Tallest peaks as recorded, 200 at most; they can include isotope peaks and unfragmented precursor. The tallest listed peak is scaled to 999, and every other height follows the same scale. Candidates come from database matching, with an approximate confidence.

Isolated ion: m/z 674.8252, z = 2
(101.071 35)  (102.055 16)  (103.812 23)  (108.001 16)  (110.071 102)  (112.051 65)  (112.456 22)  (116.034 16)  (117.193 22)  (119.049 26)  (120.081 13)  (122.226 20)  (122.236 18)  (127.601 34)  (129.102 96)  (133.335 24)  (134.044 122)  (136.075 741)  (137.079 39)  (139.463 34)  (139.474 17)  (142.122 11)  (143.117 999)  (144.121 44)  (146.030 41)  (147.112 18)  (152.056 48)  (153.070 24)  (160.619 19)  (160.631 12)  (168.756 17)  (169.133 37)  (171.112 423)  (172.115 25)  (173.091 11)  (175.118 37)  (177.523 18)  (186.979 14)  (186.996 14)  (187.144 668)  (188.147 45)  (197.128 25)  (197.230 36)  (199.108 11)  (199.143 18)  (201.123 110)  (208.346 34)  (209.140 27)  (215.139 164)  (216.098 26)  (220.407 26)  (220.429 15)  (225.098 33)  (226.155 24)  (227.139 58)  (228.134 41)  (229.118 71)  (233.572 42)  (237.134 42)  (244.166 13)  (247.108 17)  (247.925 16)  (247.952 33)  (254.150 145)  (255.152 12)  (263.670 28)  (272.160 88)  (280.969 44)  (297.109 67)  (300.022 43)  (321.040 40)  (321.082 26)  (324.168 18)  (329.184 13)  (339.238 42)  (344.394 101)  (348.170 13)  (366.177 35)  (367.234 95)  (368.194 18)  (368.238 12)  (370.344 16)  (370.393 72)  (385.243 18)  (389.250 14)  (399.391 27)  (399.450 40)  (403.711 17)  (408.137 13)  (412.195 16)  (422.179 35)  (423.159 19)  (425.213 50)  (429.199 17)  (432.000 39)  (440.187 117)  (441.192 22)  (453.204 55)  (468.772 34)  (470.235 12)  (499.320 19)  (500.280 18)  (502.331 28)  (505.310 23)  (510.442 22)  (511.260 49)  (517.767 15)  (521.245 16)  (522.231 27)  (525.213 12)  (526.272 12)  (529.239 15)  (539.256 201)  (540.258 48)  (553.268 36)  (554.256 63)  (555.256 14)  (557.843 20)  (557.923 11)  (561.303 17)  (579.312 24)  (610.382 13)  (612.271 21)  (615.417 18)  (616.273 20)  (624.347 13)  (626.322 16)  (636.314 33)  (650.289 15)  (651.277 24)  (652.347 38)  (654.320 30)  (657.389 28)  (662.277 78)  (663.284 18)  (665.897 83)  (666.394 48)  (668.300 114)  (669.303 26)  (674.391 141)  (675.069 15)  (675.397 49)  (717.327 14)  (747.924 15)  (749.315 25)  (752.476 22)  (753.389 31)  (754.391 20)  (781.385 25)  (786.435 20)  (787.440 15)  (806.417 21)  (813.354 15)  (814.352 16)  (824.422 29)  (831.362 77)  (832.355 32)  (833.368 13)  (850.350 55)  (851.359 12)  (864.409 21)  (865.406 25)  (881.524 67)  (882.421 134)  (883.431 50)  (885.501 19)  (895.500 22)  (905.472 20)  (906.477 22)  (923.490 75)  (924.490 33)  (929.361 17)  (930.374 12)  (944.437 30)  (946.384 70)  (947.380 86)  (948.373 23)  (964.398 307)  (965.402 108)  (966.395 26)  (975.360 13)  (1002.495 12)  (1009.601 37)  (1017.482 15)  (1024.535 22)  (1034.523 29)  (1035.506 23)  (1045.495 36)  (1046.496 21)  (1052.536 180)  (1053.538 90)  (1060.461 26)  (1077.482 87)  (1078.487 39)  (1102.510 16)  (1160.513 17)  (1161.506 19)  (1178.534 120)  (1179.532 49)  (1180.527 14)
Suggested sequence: GITINTSHVEYD - 0.99
Modifications: none | Mass error: +3.8 ppm | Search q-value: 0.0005 | Cleavage: one end was not made by the enzyme | Order not shown by the fragments: G1-I2
Annotation:
imm. E 102.055
imm. H 110.071
y1-18 116.034
y1 134.044
imm. Y 136.075
imm. Y+i 137.079
a2 143.117
a2+i 144.121
b2 171.112
b2+i 172.115
internal-IT-28 187.144
internal-IT-28+i 188.147
internal-IT-18 197.128
internal-VE-28 201.123
internal-HV-28 209.140
internal-IT 215.139
internal-NT 216.098
internal-SH 225.098
internal-IN 228.134
internal-VE 229.118
internal-HV 237.134
a3 244.166
b3-18 254.150
b3-18+i 255.152
b3 272.160
y2 297.109
internal-SHV 324.168
internal-TIN 329.184
internal-HVE 366.177
b4-18 367.234
b4-18+i 368.238
b4 385.243
b8-18^2 403.711
y3-18 408.137
internal-TSHV 425.213
internal-NTSH 440.187
internal-NTSH+i 441.192
b10-18^2 517.767
y4 525.213
internal-HVEY 529.239
y5 662.277
y5+i 663.284
y6 749.315
b8-18 806.417
b8 824.422
y7-18 832.355
y7 850.350
y7+i 851.359
a9 895.500
b9-18 905.472
b9-17 906.477
b9 923.490
b9+i 924.490
y8-18 946.384
y8-17 947.380
y8 964.398
y8+i 965.402
a10 1024.535
b10-18 1034.523
b10-17 1035.506
b10 1052.536
b10+i 1053.538
y9-17 1060.461
y9 1077.482
y9+i 1078.487
y10-18 1160.513
y10-17 1161.506
y10 1178.534
y10+i 1179.532
y10+2i 1180.527

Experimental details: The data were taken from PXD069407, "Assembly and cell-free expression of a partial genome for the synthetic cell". Experimental condition: material: cell-free expression reaction (PURE system); time: 16 h at 37 °C; extract: tryptic digest. Enzyme: trypsin. Data were collected on Q Exactive.